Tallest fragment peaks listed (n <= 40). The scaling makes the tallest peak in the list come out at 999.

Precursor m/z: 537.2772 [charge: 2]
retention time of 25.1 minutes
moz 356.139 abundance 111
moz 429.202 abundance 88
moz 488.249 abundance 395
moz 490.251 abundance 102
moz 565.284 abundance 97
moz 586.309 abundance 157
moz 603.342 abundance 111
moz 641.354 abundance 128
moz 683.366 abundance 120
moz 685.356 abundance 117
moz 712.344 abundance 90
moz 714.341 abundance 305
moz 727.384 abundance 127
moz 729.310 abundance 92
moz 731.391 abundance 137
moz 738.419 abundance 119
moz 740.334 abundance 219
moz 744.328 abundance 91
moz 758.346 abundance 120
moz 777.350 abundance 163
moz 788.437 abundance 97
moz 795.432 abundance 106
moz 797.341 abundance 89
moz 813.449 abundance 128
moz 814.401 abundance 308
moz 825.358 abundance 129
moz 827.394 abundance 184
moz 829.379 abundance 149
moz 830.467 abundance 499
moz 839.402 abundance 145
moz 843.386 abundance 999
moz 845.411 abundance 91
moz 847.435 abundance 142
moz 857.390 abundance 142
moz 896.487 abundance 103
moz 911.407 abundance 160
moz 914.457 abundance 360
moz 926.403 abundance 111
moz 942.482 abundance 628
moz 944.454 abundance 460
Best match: MEKVPEEVL
ID confidence: 0.99
Runners-up: none
Mods: none; Elemental formula: C47H80N10O16S; Mass error: -7.1 ppm; Matched intensity: 43%; Bond coverage: 6 of 8; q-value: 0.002; Protein match: 3'-5' exoribonuclease HELZ2 (HELZ2, Q9BYK8); Protein's organism: Homo sapiens
Fragment matches:
moz 356.139 abundance 111 assignment int. PEE
moz 429.202 abundance 88 assignment ?
moz 488.249 abundance 395 assignment b4
moz 490.251 abundance 102 assignment ?
moz 565.284 abundance 97 assignment ?
moz 586.309 abundance 157 assignment y5
moz 603.342 abundance 111 assignment ?
moz 641.354 abundance 128 assignment ?
moz 683.366 abundance 120 assignment ?
moz 685.356 abundance 117 assignment y6
moz 712.344 abundance 90 assignment ?
moz 714.341 abundance 305 assignment b6
moz 727.384 abundance 127 assignment ?
moz 729.310 abundance 92 assignment ?
moz 731.391 abundance 137 assignment ?
moz 738.419 abundance 119 assignment ?
moz 740.334 abundance 219 assignment ?
moz 744.328 abundance 91 assignment ?
moz 758.346 abundance 120 assignment ?
moz 777.350 abundance 163 assignment ?
moz 788.437 abundance 97 assignment ?
moz 795.432 abundance 106 assignment y7-H2O
moz 797.341 abundance 89 assignment ?
moz 813.449 abundance 128 assignment y7
moz 814.401 abundance 308 assignment ?
moz 825.358 abundance 129 assignment b7-H2O
moz 827.394 abundance 184 assignment ?
moz 829.379 abundance 149 assignment ?
moz 830.467 abundance 499 assignment ?
moz 839.402 abundance 145 assignment ?
moz 843.386 abundance 999 assignment b7
moz 845.411 abundance 91 assignment ?
moz 847.435 abundance 142 assignment ?
moz 857.390 abundance 142 assignment ?
moz 896.487 abundance 103 assignment ?
moz 911.407 abundance 160 assignment ?
moz 914.457 abundance 360 assignment a8
moz 926.403 abundance 111 assignment ?
moz 942.482 abundance 628 assignment b8
moz 944.454 abundance 460 assignment ?

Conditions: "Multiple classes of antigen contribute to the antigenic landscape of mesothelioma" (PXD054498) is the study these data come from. Sample organism: Homo sapiens. There was no protease digestion in this experiment. Source instrument: Bruker Daltonics timsTOF series.